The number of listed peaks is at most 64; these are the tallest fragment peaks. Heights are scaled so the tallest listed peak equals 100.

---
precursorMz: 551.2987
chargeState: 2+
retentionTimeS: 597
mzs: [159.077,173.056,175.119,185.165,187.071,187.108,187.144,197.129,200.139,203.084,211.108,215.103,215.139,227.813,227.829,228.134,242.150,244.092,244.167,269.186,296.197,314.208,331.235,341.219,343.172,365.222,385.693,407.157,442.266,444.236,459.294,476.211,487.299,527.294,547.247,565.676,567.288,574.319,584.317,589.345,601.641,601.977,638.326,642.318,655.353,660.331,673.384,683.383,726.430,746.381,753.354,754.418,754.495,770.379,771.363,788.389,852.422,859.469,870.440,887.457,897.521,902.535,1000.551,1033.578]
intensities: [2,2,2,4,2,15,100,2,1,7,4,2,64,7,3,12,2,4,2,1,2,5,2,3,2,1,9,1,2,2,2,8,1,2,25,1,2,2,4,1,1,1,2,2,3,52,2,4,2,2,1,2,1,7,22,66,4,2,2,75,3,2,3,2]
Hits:
1. TLVQLARDAD - 99%
PTMs: none; Formula: C46H80N14O17; Mass error: +0.2 ppm; Backbone bonds with an ion: 7 of 9; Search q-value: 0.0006; Observed mass: 1100.583 Da
Annotation: [(187.071, "y2-18"), (187.144, "a2"), (197.129, "b2-18"), (200.139, "int VQ-28"), (215.139, "b2"), (228.134, "int VQ"), (242.150, "int QL"), (296.197, "b3-18"), (314.208, "b3"), (341.219, "int LVQ"), (343.172, "int ARD"), (385.693, "y7-18^2+"), (442.266, "b4"), (444.236, "y8^2+"), (476.211, "y4"), (547.247, "y5"), (642.318, "y6-18"), (660.331, "y6"), (770.379, "y7-18"), (771.363, "y7-17"), (788.389, "y7"), (887.457, "y8"), (897.521, "b8"), (1000.551, "y9")]

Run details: Bacterial colonies isolated from retail chicken meat, screened with a chromogenic hippuricase assay for Campylobacter jejuni, were analysed by shotgun proteomics to verify species identity. Isolates with both positive and negative enzymatic results were included. Sample conditions: material: bacterial colonies isolated from retail chicken meat; medium: selective agar, microaerobic, 37 °C; extract: whole-cell lysate, in-gel trypsin digest. Proteins were cut into peptides with trypsin. Data acquired on Orbitrap Exploris 240.